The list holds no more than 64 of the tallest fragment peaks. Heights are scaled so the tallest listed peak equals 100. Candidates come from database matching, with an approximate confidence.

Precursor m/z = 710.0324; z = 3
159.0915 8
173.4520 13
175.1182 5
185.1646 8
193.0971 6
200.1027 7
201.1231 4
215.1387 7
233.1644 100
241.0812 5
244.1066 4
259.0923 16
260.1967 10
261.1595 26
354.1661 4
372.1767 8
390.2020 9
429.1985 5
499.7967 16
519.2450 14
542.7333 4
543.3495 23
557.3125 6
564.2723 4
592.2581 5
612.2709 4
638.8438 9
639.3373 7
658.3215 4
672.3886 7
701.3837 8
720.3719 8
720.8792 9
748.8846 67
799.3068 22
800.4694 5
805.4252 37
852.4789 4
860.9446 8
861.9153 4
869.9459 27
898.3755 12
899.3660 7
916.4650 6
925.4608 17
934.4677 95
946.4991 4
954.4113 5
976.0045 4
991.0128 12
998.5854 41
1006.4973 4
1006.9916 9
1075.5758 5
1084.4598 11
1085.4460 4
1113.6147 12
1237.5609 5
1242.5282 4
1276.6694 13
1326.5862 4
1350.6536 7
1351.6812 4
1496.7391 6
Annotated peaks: y4-NH3++ = 215.1387; a2+ = 233.1644; int EE-H2O = 241.0812; int EE = 259.0923; y2+ = 260.1967; b2+ = 261.1595; int IEE-H2O = 354.1661; int IEE = 372.1767; b3+ = 390.2020; int EEIG = 429.1985; y9++ = 499.7967; b4+ = 519.2450; y5+ = 543.3495; y10++ = 557.3125; y11++ = 638.8438; y6+ = 672.3886; y12++ = 720.3719; y12++ M+1 = 720.8792; y13++ = 748.8846; y14++ = 805.4252; y15-H2O++ = 860.9446; y15++ = 869.9459; y16-H2O++ = 925.4608; y16++ = 934.4677; y17++ = 991.0128; y9+ = 998.5854; y10+ = 1113.6147; y11+ = 1276.6694
Proposed sequence: FIEEIGYYDPTKEPSVIK
Match confidence: 99%
Theoretical neutral mass: 2127.0776 Da; Precursor mass error: -1.0 ppm; Explained intensity: 73%; Backbone bonds with an ion: 12 of 17; From protein: Small ribosomal subunit protein bS16 (rpsP, C0D9Z4); Protein positions: 33-50; Precursor neutral mass: 2127.075 Da; Order taken from the database: P10-K12, P14-V16, I17-K18

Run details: Sample details: material: cell lysate; treatment: vehicle (DMSO); time: 4 h. The digesting enzyme was trypsin. The measurements were made on Orbitrap Fusion.